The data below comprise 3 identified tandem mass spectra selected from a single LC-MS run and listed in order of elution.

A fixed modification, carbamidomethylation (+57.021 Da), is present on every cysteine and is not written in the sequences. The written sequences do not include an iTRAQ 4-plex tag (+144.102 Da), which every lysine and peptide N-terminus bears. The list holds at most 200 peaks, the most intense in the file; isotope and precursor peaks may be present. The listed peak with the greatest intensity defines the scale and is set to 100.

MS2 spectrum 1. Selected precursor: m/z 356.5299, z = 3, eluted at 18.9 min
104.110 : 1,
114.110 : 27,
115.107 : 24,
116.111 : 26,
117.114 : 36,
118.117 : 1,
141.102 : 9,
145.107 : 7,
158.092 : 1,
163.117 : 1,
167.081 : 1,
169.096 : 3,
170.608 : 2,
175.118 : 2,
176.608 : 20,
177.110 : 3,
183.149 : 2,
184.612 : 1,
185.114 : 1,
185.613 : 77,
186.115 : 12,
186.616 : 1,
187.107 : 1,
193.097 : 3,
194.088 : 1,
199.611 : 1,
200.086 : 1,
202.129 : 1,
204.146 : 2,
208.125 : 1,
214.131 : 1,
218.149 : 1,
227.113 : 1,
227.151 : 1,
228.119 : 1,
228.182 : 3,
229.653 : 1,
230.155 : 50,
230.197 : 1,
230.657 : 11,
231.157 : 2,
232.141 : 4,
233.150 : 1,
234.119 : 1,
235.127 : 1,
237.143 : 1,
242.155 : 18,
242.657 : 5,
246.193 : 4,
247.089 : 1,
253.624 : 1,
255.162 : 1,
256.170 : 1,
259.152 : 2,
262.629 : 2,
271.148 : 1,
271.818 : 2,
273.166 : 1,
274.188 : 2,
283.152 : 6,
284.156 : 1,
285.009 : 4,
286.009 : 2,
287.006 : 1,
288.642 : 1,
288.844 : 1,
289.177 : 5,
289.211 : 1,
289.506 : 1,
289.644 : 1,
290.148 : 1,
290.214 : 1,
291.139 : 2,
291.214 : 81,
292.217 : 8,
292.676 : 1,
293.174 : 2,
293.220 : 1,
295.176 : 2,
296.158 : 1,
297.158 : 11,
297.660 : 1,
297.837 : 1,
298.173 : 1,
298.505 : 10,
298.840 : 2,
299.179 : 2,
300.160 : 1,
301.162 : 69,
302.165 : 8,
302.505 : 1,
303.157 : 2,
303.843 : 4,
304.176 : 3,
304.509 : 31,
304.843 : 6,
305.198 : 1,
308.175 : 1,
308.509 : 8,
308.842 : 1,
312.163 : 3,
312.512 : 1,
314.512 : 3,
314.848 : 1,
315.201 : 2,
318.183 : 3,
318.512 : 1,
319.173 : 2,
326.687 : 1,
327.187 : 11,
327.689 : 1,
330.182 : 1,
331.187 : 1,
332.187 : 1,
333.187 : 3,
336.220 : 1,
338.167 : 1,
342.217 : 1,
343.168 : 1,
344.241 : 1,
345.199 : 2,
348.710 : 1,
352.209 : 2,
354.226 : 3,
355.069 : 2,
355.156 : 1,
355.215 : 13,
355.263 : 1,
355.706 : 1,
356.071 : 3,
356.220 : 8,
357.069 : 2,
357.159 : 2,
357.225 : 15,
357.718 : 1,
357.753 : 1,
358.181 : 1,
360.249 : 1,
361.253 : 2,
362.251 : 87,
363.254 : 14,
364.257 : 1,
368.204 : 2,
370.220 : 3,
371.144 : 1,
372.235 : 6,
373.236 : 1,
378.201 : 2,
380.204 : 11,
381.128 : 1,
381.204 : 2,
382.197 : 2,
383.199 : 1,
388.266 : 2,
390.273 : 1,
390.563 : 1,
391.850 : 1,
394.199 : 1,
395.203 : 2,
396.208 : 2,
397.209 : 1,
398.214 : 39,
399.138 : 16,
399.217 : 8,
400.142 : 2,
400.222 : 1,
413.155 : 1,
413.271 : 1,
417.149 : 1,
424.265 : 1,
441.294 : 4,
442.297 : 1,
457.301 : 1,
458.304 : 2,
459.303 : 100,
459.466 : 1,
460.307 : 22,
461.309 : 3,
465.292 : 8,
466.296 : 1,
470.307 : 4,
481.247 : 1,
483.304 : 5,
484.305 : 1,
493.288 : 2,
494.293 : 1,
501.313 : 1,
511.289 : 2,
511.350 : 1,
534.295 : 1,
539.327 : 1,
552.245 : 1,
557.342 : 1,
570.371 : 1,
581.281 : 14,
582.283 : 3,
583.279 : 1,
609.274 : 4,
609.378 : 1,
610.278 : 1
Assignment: SS[Phospho]PLPAK
Confidence: secure, 98%
Protein: 7SK snRNA methylphosphate capping enzyme (MEPCE, Q7L2J0); Protein positions: 216-222; Taxon: Homo sapiens
Peak annotations: 114.110: tag reporter, 115.107: tag reporter, 116.111: tag reporter, 117.114: tag reporter, 118.117: tag reporter isotope, 141.102: PA-CO internal, 145.107: whole tag, 169.096: PA internal, 204.146: a1, 230.155: y3 2+, 230.657: y3 2+ isotope, 231.157: y3 2+ 2nd isotope, 232.141: b1, 274.188: y1-NH3, 291.214: y1, 292.217: y1 isotope, 293.220: y1 2nd isotope, 301.162: b2-H3PO4, 302.165: b2-H3PO4 isotope, 344.241: y2-H2O, 362.251: y2, 363.254: y2 isotope, 364.257: y2 2nd isotope, 371.144: a2, 381.128: b2-H2O, 398.214: b3-H3PO4, 399.138: b2, 399.217: b3-H3PO4 isotope, 400.142: b2 isotope, 400.222: b3-H3PO4 2nd isotope, 441.294: y3-H2O, 442.297: y3-H2O isotope, 459.303: y3, 460.307: y3 isotope, 461.309: y3 2nd isotope, 581.281: a4, 582.283: a4 isotope, 609.274: b4, 610.278: b4 isotope

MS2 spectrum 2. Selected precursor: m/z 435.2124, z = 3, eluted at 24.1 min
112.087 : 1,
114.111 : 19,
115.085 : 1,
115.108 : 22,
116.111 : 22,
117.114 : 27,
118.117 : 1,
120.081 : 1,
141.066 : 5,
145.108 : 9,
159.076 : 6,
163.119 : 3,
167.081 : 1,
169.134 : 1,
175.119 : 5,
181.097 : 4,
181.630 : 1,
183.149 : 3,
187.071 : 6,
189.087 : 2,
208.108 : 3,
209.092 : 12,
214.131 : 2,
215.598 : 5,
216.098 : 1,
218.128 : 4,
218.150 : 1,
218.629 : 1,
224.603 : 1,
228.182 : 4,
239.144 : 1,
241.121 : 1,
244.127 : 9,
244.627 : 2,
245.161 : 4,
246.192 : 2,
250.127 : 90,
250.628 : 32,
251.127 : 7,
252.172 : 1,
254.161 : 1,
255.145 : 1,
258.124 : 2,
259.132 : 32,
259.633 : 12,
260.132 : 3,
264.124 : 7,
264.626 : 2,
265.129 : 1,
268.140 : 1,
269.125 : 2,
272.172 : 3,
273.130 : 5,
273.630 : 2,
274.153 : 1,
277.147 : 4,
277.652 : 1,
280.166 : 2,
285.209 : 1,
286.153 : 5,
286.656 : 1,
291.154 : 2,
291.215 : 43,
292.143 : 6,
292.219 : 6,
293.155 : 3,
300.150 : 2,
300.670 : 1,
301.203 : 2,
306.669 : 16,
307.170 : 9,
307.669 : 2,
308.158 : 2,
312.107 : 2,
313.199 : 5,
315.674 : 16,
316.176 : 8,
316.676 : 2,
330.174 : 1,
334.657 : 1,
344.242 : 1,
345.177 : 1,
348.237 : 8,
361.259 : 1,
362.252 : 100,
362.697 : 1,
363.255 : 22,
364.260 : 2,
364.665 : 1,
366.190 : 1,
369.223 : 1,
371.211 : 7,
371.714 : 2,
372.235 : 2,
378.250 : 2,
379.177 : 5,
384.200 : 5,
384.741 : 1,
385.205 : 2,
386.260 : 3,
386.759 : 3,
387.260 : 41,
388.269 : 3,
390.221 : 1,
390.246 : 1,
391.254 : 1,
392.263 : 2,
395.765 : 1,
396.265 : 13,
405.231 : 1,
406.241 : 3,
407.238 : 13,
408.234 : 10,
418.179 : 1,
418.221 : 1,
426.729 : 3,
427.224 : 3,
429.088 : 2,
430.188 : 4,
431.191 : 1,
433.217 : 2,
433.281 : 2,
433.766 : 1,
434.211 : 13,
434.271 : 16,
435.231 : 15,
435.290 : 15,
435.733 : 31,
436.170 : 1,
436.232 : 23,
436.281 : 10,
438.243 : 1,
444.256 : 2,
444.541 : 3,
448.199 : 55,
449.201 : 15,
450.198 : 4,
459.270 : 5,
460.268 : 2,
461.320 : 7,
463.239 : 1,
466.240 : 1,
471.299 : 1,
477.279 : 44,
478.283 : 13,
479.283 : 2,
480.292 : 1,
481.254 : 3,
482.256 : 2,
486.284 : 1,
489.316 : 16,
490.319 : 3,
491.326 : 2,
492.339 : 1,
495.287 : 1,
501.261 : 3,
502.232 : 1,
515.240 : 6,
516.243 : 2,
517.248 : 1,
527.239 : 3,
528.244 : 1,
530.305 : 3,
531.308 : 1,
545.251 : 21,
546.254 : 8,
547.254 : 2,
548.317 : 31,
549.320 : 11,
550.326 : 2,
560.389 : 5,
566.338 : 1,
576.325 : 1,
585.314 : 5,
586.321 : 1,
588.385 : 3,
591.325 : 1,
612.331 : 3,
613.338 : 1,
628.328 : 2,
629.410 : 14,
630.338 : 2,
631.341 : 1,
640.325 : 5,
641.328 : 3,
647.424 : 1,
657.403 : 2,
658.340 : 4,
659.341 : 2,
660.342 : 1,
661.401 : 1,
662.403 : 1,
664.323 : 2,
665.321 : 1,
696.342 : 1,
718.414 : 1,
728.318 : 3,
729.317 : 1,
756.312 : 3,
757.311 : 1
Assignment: M[Oxidation]SS[Phospho]PLADAK
Confidence: secure, 98%
Protein: Nuclear pore complex protein Nup153 (NUP153, P49790); Protein positions: 318-326; Taxon: Homo sapiens
Peak annotations: 114.111: tag reporter, 115.108: tag reporter, 116.111: tag reporter, 117.114: tag reporter, 118.117: tag reporter isotope, 145.108: whole tag, 181.630: y2 2+, 239.144: y3 2+, 291.215: y1, 292.143: b1, 292.219: y1 isotope, 344.242: y2-H2O, 362.252: y2, 363.255: y2 isotope, 364.260: y2 2nd isotope, 379.177: b2, 448.199: b3-H3PO4, 449.201: b3-H3PO4 isotope, 459.270: y3-H2O, 477.279: y3, 478.283: y3 isotope, 479.283: y3 2nd isotope, 530.305: y4-H2O, 531.308: y4-H2O isotope, 545.251: b4-H3PO4, 546.254: b4-H3PO4 isotope, 547.254: b4-H3PO4 2nd isotope, 548.317: y4, 549.320: y4 isotope, 550.326: y4 2nd isotope, 658.340: b5-H3PO4, 659.341: b5-H3PO4 isotope, 660.342: b5-H3PO4 2nd isotope, 661.401: y5, 662.403: y5 isotope, 728.318: a5, 729.317: a5 isotope, 756.312: b5, 757.311: b5 isotope

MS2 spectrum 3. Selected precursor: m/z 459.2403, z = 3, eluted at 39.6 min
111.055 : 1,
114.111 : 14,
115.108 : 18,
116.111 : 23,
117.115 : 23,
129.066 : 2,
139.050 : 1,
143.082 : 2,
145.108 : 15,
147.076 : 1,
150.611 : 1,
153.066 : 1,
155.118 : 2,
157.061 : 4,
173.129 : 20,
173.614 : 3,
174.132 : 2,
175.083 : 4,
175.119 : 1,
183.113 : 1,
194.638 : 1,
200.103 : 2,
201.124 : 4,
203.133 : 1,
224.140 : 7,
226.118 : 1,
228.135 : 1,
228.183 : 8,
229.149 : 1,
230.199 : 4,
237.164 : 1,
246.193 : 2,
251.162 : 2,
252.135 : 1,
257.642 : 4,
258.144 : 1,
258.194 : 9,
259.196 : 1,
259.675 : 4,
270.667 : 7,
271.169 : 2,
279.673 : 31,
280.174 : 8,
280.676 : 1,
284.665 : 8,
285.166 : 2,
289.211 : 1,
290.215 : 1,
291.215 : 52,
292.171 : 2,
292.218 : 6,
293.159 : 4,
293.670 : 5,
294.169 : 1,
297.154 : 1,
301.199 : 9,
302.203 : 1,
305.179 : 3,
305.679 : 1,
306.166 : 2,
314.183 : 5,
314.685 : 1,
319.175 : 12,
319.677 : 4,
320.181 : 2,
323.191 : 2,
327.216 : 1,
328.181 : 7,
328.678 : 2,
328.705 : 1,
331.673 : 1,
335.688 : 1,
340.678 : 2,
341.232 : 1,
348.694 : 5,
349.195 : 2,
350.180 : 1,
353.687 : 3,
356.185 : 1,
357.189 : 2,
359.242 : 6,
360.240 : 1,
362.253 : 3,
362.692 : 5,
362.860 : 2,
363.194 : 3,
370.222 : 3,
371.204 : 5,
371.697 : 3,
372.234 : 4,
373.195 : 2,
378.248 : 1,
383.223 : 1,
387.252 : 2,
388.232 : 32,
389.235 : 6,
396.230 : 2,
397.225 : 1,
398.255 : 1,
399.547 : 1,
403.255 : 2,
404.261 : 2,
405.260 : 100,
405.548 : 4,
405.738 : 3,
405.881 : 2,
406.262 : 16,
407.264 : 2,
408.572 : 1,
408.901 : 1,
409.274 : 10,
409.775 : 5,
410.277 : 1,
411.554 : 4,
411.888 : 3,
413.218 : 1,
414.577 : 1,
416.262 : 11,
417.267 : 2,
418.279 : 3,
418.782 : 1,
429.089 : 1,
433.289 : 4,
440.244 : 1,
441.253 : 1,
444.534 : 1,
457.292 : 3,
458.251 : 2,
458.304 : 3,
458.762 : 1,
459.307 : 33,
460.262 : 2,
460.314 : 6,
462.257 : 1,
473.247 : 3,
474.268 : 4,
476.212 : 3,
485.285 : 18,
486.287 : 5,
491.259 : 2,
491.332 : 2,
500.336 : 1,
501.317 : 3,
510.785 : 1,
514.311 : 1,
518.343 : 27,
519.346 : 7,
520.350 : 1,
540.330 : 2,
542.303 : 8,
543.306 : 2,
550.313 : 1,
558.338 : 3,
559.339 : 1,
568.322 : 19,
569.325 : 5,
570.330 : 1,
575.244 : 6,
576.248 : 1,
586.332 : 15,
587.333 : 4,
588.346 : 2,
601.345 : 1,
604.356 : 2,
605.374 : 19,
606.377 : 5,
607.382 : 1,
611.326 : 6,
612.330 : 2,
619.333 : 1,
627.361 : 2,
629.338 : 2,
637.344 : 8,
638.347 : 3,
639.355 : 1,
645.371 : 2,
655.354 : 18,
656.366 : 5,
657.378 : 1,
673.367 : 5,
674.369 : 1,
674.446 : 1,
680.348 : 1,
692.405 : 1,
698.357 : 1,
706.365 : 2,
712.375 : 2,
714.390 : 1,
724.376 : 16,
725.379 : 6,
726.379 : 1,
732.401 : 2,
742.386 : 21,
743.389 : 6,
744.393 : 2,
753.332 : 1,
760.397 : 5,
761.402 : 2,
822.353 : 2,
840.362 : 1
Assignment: LTGS[Phospho]TSSLNK
Confidence: secure, 98%
Protein: Exocyst complex component 1 (EXOC1, Q9NV70); Protein positions: 467-476; Taxon: Homo sapiens
Peak annotations: 114.111: tag reporter, 115.108: tag reporter, 116.111: tag reporter, 117.115: tag reporter, 145.108: whole tag, 173.129: SL-CO internal, 174.132: SL-CO internal isotope, 183.113: SL-H2O internal, 201.124: SL internal, 203.133: y2 2+, 228.135: LN internal, 230.199: a1, 251.162: y3-NH3 2+, 258.194: b1, 259.196: b1 isotope, 259.675: y3 2+, 291.215: y1, 292.218: y1 isotope, 341.232: b2-H2O, 359.242: b2, 388.232: y2-NH3, 389.235: y2-NH3 isotope, 398.255: b3-H2O, 405.260: y2, 416.262: b3, 417.267: b3 isotope, 485.285: b4-H3PO4, 486.287: b4-H3PO4 isotope, 500.336: y3-H2O, 501.317: y3-NH3, 518.343: y3, 519.346: y3 isotope, 520.350: y3 2nd isotope, 586.332: b5-H3PO4, 587.333: b5-H3PO4 isotope, 588.346: y4-NH3, 605.374: y4, 606.377: y4 isotope, 607.382: y4 2nd isotope, 673.367: b6-H3PO4, 674.369: b6-H3PO4 isotope, 692.405: y5, 753.332: b6-H2O, 760.397: b7-H3PO4, 761.402: b7-H3PO4 isotope, 840.362: b7-H2O

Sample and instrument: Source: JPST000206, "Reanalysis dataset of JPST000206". Biological source: Homo sapiens. Quantitative phosphoproteomics comparing a metastatic clone of the colorectal cancer cell line HCT116 with its non-metastatic parent clone. Sample details: strain: HCT116; material: cells; extract: IMAC phosphopeptide enrichment; itraq mix: metastatic clone (116, 117) and non-metastatic parent clone (114, 115). Peptides were generated by digestion with trypsin. MS used: LTQ Orbitrap Velos.